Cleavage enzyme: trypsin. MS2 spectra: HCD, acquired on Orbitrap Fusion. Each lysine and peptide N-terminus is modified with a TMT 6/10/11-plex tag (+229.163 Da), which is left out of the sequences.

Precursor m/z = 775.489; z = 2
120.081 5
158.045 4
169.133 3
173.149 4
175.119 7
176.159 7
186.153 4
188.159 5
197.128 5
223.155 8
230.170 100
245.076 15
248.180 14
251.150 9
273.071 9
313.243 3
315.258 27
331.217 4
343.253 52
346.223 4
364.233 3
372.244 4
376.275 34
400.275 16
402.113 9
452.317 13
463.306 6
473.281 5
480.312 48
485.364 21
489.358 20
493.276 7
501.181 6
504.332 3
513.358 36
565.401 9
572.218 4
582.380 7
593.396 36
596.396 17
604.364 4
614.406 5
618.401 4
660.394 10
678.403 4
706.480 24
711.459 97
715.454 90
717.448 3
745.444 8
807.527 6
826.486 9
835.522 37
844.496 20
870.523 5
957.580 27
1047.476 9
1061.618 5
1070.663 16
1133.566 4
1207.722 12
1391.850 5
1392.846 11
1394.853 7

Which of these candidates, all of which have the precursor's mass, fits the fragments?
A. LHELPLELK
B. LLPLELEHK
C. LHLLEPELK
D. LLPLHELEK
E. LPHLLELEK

C = LHLLEPELK. Ion types: b and y; matched: 9 for A, 4 for B, 15 for C, 5 for D and 5 for E.

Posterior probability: 99%
Peak labels: 223.155 = int HL-CO, 230.170 = whole tag, 251.150 = int HL, 315.258 = a1+, 343.253 = b1+, 364.233 = int HLL, 376.275 = y1+, 452.317 = a2+, 480.312 = b2+, 489.358 = y2+, 493.276 = int HLLE, 565.401 = a3+, 593.396 = b3+, 604.364 = y8++, 618.401 = y3+, 706.480 = b4+, 715.454 = y4+, 807.527 = a5+, 826.486 = y5-H2O+, 835.522 = b5+, 844.496 = y5+, 957.580 = y6+, 1061.618 = b7+, 1070.663 = y7+, 1207.722 = y8+